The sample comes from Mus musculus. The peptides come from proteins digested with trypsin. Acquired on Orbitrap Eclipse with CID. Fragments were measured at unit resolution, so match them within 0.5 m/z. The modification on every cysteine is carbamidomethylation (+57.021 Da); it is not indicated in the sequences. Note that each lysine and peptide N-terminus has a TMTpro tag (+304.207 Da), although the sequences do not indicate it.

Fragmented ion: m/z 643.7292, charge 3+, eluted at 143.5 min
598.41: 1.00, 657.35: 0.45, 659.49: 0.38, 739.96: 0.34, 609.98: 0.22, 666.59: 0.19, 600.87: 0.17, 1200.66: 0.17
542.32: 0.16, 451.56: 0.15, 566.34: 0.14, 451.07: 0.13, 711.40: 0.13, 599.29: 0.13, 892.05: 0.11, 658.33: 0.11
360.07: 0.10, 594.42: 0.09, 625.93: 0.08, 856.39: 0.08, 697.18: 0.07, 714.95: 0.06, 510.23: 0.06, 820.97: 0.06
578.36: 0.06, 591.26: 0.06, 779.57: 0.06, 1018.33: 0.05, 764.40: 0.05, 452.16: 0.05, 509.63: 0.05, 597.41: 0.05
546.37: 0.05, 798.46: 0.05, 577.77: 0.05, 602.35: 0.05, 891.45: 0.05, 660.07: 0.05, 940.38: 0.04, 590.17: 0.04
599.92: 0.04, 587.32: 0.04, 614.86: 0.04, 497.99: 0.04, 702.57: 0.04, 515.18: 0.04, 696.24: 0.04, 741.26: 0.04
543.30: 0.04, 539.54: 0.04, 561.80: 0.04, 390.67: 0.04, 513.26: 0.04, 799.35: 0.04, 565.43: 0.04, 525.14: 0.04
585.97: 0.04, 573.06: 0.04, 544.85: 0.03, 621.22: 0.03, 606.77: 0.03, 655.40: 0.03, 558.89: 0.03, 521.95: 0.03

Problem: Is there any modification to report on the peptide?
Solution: No reportable modification.

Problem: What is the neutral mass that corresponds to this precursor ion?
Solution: 1928.166 Da, obtained as 3 × (m/z − 1.00728).

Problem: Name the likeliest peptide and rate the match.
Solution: QLLPFDLSIFK, almost certain, 99%

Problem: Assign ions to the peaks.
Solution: {"y1": 451.56, "b2": 546.37, "b7^2": 566.34, "y7^2": 587.32, "y2": 598.41, "y2 isotope": 599.29, "b8-18^2": 600.87, "b8^2": 609.98, "b9-18^2": 657.35, "b3": 659.49, "b9^2": 666.59, "y3": 711.40, "b10^2": 739.96, "y4": 798.46, "b8-18": 1200.66}

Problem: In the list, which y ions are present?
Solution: y1, y2, y3, y4 and y7.

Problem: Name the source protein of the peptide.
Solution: Nischarin (Nisch, Q80TM9), residues 208 to 218.

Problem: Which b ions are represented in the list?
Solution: b2, b3, b7, b8, b9 and b10.

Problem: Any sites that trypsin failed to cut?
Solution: It has none.